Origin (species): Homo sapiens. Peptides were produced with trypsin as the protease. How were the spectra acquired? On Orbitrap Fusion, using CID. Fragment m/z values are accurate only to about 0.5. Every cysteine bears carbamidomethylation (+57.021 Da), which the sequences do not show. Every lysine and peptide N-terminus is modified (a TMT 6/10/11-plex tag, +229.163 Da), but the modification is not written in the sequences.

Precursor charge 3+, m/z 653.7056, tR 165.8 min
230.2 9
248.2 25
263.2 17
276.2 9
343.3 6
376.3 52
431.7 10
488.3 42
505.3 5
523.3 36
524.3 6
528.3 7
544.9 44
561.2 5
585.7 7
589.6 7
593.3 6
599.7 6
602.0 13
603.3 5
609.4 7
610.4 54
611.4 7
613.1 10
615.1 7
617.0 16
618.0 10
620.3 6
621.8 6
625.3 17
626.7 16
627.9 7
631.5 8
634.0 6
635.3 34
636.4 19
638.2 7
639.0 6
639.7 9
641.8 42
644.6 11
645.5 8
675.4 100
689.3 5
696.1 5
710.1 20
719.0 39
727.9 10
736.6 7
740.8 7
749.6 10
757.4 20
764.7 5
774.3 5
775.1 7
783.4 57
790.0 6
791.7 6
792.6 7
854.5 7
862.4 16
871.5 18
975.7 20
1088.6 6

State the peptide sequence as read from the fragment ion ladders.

The neutral mass is 1958.095 Da for the 3+ precursor at m/z 653.7056.

y ladder, read from the C-terminal end, beginning with water plus a proton (19.018):
y1 376.3: +357.3 = K(+229.16)
y2 523.3: +147.0 = F
y3 610.4: +87.1 = S
y4 757.4: +147.0 = F
y5 871.5: +114.1 = N
From the last y ion to the intact peptide (MH+): 1087.6 = an unread stretch

The b series is read from the N-terminus and starts from a proton (1.007):
b? 749.6: +748.6 = an unread stretch
b? 862.4: +112.8 = L/I
b? 975.7: +113.3 = L/I
b? 1088.6: +112.9 = L/I

These steps get as far as (748.6 Da)LLLNFSFK, leaving the gaps open. Any L could be I.

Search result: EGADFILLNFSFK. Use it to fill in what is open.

(tmt)-EGADF weighs 748.359, for the gap of 748.6.
Its calculated mass is 1958.092 Da, and the precursor gives 1958.095.

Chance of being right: 99%
Fragment ions: {"y1": 376.3, "y2": 523.3, "y3": 610.4, "y4": 757.4, "y5": 871.5, "b5": 749.6, "b6": 862.4, "b6^2+": 431.7, "b7": 975.7, "b7^2+": 488.3, "b8": 1088.6, "b8^2+": 544.9, "b9^2+": 602.0, "b10^2+": 675.4, "b11^2+": 719.0, "y2-18": 505.3, "y5-17": 854.5, "y10-18^2+": 727.9, "b11-18^2+": 710.1, "b12-18^2+": 783.4, "y2 isotope": 524.3, "y3 isotope": 611.4}